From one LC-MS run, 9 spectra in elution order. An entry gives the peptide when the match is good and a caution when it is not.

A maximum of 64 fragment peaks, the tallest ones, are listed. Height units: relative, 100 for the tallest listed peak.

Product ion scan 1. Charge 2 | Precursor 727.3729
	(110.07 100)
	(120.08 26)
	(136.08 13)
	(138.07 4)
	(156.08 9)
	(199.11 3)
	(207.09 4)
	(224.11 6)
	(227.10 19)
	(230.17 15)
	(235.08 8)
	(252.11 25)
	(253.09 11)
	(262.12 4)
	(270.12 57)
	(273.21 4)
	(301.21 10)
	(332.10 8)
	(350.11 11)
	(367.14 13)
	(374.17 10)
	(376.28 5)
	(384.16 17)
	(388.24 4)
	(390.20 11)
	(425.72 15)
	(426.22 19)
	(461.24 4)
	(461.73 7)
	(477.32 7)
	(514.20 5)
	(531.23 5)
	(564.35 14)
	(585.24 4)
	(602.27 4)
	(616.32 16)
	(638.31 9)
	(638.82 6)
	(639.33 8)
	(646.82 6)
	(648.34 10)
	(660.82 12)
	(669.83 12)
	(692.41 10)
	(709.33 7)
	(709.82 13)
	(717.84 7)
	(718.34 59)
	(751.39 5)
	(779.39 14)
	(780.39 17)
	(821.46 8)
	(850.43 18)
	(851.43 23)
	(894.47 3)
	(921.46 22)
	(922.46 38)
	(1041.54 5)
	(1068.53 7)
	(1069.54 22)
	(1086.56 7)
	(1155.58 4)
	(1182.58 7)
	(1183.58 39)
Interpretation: no confident match

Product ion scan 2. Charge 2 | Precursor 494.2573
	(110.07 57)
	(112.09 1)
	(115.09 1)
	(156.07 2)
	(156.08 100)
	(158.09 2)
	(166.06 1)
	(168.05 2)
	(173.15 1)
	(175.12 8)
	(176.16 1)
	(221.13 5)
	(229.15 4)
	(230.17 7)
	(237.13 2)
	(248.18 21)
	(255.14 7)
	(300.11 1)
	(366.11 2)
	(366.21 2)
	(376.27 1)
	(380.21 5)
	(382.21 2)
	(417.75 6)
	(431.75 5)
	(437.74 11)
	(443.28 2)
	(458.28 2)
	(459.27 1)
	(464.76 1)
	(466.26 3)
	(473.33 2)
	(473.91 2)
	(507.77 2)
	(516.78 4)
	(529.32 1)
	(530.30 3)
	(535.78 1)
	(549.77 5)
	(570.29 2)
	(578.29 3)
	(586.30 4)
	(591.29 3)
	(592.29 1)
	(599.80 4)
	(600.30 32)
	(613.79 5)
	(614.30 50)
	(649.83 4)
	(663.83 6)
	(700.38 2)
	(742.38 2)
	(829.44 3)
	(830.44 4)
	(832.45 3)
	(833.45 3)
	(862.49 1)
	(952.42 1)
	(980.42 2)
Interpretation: unknown

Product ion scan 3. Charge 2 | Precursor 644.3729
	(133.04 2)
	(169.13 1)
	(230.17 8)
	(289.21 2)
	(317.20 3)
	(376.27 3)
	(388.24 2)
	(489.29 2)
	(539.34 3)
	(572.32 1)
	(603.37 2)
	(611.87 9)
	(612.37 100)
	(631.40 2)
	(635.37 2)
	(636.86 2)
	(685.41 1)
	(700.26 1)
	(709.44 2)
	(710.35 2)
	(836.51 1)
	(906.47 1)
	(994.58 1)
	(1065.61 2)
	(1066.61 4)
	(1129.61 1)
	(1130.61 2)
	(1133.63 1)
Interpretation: no peptide assigned

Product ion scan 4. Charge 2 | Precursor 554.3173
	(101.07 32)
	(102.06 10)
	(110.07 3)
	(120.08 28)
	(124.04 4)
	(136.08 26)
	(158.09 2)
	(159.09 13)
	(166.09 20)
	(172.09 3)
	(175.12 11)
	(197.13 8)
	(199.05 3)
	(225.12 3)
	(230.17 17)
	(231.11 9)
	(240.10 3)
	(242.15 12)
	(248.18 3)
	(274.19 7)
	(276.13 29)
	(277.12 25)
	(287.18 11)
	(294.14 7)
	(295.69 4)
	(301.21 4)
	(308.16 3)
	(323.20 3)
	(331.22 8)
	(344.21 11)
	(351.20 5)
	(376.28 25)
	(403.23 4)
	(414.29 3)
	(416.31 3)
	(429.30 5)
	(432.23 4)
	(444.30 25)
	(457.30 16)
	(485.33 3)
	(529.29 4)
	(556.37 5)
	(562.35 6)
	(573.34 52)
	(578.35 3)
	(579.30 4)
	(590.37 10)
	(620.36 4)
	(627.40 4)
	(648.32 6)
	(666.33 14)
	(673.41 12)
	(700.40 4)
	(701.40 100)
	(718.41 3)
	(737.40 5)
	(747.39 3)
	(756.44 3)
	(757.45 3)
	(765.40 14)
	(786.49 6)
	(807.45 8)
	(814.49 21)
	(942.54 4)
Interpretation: not identified

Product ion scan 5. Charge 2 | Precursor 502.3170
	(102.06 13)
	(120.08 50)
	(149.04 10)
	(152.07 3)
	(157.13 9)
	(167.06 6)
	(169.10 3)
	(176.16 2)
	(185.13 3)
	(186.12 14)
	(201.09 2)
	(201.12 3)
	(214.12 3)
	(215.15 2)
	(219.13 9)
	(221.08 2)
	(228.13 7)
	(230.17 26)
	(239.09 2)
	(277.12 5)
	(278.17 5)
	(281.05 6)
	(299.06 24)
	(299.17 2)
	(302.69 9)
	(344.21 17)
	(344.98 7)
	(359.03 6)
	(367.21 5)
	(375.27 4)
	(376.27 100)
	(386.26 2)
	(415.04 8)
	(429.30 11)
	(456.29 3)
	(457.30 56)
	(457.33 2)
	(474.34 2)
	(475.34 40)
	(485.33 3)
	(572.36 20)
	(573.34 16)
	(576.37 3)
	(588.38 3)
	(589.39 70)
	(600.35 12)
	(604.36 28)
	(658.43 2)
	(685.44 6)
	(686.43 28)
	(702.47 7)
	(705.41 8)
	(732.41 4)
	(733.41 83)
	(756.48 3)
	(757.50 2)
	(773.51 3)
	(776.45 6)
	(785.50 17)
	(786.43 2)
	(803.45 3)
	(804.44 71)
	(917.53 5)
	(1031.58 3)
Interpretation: none found
Seems to contain ions of: [TMT6plex]-NIFEAINVK[TMT6plex] [z=3] - 376.27 = y1, 457.30 = b2, 475.34 = y2, 589.39 = y3, 604.36 = b3, 702.47 = y4, 733.41 = b4, 773.51 = y5, 804.44 = b5, 917.53 = b6, 1031.58 = b7

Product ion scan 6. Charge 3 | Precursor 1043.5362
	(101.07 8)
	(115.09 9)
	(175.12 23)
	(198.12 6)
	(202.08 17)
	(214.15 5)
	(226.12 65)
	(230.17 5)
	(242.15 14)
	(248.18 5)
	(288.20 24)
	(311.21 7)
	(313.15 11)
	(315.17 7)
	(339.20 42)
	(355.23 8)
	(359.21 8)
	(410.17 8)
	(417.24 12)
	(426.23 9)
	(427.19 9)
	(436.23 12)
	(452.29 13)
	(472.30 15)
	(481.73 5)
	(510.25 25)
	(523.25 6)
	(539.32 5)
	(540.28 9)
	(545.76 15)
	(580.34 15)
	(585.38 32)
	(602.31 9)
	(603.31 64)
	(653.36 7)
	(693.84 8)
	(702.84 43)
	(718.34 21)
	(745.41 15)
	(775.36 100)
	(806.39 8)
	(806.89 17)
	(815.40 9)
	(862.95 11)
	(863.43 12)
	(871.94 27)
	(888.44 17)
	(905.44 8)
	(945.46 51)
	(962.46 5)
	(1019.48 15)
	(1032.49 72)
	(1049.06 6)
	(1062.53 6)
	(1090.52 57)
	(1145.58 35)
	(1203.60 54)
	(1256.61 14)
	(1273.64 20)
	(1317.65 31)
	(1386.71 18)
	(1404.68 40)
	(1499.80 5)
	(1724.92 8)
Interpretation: unidentified

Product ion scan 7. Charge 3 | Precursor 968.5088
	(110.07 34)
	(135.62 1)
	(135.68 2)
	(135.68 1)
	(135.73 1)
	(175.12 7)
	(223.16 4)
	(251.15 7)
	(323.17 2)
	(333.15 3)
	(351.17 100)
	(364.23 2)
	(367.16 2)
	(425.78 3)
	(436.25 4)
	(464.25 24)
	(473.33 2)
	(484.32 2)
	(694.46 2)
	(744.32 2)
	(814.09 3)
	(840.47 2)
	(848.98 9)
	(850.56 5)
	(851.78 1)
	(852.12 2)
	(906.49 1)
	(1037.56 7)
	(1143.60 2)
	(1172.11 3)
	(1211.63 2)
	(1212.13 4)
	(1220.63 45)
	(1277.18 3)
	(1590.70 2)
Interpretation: not identified

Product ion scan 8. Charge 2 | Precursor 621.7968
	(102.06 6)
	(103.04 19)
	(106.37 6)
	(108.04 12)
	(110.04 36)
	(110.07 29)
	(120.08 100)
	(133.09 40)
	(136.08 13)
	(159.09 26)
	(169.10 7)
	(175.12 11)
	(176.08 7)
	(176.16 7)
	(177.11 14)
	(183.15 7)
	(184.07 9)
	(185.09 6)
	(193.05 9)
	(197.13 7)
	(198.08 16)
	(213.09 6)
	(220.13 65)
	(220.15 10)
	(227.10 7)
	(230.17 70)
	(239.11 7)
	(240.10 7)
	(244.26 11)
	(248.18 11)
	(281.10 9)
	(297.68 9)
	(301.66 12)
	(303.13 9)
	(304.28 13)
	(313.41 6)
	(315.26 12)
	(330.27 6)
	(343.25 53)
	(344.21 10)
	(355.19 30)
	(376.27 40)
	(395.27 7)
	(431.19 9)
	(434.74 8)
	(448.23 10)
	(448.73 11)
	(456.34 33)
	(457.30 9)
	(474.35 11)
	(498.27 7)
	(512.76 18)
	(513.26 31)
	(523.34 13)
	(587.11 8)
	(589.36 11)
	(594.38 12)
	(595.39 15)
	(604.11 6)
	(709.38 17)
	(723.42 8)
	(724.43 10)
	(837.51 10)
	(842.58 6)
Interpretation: not identified

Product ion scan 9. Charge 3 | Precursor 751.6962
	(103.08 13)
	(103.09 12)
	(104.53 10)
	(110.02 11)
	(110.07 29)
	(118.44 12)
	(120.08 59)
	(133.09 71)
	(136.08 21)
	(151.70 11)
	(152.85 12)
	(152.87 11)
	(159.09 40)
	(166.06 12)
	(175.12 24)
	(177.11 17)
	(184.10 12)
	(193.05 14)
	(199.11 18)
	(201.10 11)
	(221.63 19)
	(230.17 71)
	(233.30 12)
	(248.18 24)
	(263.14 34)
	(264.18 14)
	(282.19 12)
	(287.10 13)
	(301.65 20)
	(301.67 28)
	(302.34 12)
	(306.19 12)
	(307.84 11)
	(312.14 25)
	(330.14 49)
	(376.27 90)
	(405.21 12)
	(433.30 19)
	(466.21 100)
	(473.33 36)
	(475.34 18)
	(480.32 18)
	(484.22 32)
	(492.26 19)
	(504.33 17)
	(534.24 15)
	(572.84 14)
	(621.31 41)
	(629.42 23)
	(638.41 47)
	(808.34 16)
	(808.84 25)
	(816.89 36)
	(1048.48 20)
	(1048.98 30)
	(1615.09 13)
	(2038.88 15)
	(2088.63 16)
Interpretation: unassigned

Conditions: Sample source (organism): Oceanidesulfovibrio marinus. Sample conditions: run type: fraction series; strain: CS1; material: cells. Proteins were cut into peptides with trypsin. Instrument: Q Exactive Plus; fragmentation: HCD.